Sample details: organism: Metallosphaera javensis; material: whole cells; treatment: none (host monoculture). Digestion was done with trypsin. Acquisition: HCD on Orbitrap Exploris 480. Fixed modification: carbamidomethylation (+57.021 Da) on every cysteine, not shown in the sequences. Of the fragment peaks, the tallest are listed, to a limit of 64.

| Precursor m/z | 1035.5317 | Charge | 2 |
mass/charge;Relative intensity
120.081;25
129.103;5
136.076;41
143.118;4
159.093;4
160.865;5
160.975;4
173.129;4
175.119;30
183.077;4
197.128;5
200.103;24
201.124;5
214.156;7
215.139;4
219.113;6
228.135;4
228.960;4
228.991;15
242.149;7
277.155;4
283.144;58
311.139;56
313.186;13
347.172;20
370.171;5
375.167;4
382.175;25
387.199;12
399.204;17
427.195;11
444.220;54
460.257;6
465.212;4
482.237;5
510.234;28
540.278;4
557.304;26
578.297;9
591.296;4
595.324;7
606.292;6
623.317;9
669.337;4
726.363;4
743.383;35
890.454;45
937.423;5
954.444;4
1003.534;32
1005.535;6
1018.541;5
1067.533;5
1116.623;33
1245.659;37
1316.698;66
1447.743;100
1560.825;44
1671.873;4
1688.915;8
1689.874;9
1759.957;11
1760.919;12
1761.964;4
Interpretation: YFAQIMAELLFWLGPDR, probability 99%
PTMs: none; Calculated mass: 2069.0445 Da; Precursor mass error: +2.1 ppm; Bond coverage: 14 of 16; Neutral mass: 2069.049 Da
Fragment assignments: y1 = 175.119, y3 = 387.199, y4 = 444.220, y5 = 557.304, y6 = 743.383, y7 = 890.454, y8 = 1003.534, y9 = 1116.623, y10 = 1245.659, y11 = 1316.698, y12 = 1447.743, y13 = 1560.825, b2 = 311.139, b3 = 382.175, b4 = 510.234, b5 = 623.317, b8 = 954.444, b9 = 1067.533, y3-NH3 = 370.171, y4-NH3 = 427.195, y5-NH3 = 540.278, y6-NH3 = 726.363, y14-NH3 = 1671.873, b5-NH3 = 606.292, b8-NH3 = 937.423, a2 = 283.144, a4 = 482.237, a5 = 595.324, AQ internal = 200.103, QI-CO internal = 214.156, FA internal = 219.113, QI internal = 242.149, AQI internal = 313.186, FAQ internal = 347.172, FAQI internal = 460.257, imm(F) = 120.081, imm(Y) = 136.076, imm(W) = 159.093